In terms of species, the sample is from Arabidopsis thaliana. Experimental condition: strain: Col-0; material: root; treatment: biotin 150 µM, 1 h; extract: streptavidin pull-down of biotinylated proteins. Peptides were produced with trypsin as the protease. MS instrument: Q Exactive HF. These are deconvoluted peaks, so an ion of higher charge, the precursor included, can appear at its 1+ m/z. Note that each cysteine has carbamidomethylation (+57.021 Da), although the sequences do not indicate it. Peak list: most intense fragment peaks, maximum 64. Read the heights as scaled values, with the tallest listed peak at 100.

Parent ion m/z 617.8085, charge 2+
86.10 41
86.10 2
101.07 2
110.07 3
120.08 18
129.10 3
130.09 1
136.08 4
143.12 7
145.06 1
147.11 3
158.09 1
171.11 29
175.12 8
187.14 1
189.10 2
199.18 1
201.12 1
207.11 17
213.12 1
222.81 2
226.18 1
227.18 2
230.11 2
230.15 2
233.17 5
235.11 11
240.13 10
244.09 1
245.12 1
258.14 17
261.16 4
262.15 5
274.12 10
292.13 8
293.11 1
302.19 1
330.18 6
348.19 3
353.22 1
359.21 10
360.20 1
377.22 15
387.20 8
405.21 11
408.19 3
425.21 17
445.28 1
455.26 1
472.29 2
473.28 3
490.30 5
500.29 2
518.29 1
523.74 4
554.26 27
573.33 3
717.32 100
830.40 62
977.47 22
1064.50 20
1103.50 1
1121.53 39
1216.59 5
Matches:
1. LGSFLYEYSR (firm)
Modified residues: none; Elemental formula: C58H83N13O17; Matched intensity: 90%; Protein match: Albumin (ALB, P02769); Location: 350-359; Taxon: Bos taurus; Observed mass: 1233.602 Da; Residues the ladder does not order: none
Annotation: 175.12 -> y1 +R | 262.15 -> y2 +S | 425.21 -> y3 +Y | 554.26 -> y4 +E | 717.32 -> y5 +Y | 830.40 -> y6 +L | 977.47 -> y7 +F | 1064.50 -> y8 +S | 1121.53 -> y9 +G | 171.11 -> b2 +LG | 258.14 -> b3 +S | 405.21 -> b4 +F | 518.29 -> b5 +L | 158.09 -> y1-NH3 | 245.12 -> y2-NH3 | 408.19 -> y3-NH3 | 523.74 -> y8-H2O(2+) | 240.13 -> b3-H2O | 387.20 -> b4-H2O | 500.29 -> b5-H2O | 143.12 -> a2 | 230.15 -> a3 | 377.22 -> a4 | 490.30 -> a5 | 145.06 -> GS internal | 207.11 -> SF-CO internal | 233.17 -> FL-CO internal | 235.11 -> SF internal | 261.16 -> FL internal | 274.12 -> GSF-H2O internal | 292.13 -> GSF internal | 293.11 -> YE internal | 330.18 -> SFL-H2O internal | 348.19 -> SFL internal | 86.10 -> immonium L/I | 120.08 -> immonium F | 136.08 -> immonium Y